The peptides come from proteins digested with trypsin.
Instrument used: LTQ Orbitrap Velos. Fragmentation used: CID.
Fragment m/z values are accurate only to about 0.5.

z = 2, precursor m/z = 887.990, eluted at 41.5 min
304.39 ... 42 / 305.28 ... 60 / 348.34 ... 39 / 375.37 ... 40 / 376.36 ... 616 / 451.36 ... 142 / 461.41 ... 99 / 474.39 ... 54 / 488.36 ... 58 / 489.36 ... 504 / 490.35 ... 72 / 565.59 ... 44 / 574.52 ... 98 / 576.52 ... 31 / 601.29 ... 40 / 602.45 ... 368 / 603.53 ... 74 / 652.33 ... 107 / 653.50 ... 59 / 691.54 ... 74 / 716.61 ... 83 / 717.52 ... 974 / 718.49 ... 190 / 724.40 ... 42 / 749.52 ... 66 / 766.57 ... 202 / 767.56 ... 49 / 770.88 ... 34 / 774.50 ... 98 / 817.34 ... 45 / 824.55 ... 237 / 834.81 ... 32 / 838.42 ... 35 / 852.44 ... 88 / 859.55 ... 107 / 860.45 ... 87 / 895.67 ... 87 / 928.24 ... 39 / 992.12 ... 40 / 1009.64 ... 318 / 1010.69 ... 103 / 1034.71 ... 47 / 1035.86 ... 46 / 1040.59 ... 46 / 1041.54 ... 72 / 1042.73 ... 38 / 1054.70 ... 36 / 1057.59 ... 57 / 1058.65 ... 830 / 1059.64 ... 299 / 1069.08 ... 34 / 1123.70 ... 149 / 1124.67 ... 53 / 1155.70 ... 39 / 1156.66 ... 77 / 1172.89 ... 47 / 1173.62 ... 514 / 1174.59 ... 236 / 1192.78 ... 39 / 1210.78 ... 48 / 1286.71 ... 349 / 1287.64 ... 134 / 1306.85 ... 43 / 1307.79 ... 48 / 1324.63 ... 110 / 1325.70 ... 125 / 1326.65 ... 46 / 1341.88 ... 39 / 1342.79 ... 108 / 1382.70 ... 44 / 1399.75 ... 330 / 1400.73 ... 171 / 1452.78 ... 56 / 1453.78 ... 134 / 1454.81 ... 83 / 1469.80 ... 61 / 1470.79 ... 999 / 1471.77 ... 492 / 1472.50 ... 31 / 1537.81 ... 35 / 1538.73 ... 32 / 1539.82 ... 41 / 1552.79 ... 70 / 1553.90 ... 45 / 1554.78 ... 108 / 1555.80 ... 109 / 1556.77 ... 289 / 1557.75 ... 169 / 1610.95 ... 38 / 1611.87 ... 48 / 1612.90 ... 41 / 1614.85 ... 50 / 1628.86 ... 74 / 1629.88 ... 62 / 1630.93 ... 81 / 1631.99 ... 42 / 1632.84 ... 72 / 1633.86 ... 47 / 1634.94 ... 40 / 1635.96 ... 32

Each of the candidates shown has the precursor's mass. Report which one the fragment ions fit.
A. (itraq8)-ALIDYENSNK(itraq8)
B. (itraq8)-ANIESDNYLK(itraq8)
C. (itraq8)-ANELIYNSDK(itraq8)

A
A count of matched b and y ions gives 17 for A, 7 for B and 8 for C.

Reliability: 99%
Labelled peaks:
348.34  a1
376.36  b1
451.36  y1
461.41  a2
489.36  b2
490.35  b2 isotope
574.52  a3
602.45  b3
603.53  b3 isotope
652.33  y3
653.50  y3 isotope
717.52  b4
718.49  b4 isotope
749.52  y4-NH3
766.57  y4
767.56  y4 isotope
895.67  y5
1009.64  b6
1010.69  b6 isotope
1040.59  y6-H2O
1041.54  y6-NH3
1042.73  y6-NH3 isotope
1058.65  y6
1059.64  y6 isotope
1123.70  b7
1124.67  b7 isotope
1155.70  y7-H2O
1156.66  y7-NH3
1173.62  y7
1174.59  y7 isotope
1192.78  b8-H2O
1210.78  b8
1286.71  y8
1287.64  y8 isotope
1306.85  b9-H2O
1307.79  b9-NH3
1324.63  b9
1382.70  y9-NH3
1399.75  y9
1400.73  y9 isotope